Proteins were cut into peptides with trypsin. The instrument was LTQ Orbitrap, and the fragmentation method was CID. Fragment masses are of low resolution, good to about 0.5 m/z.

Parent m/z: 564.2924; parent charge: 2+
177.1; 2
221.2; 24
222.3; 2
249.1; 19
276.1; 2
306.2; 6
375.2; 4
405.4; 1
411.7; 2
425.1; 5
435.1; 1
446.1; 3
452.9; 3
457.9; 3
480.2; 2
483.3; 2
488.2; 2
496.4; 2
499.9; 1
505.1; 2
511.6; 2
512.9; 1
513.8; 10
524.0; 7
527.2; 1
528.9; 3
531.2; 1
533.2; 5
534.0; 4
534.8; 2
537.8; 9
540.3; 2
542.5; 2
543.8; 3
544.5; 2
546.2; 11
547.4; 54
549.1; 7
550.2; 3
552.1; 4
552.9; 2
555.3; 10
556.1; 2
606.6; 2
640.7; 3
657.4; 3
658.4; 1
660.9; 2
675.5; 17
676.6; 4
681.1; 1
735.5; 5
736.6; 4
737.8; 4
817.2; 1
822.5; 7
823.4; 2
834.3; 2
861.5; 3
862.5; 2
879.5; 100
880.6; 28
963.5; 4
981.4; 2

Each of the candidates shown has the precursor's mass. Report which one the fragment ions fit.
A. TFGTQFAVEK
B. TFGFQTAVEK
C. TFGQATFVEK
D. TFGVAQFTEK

Result: B, TFGFQTAVEK.

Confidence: 99%
Assignments: a2 (221.2); b2 (249.1); b3 (306.2); y3 (375.2); a4 (425.1); y9 2+ (513.8); y5 (547.4); prec-H2O 2+ (555.3); y6-H2O (657.4); y6 (675.5); y6 isotope (676.6); b7-H2O (735.5); y7 (822.5); y7 isotope (823.4); y8-H2O (861.5); y8 (879.5); y8 isotope (880.6); b9-H2O (963.5)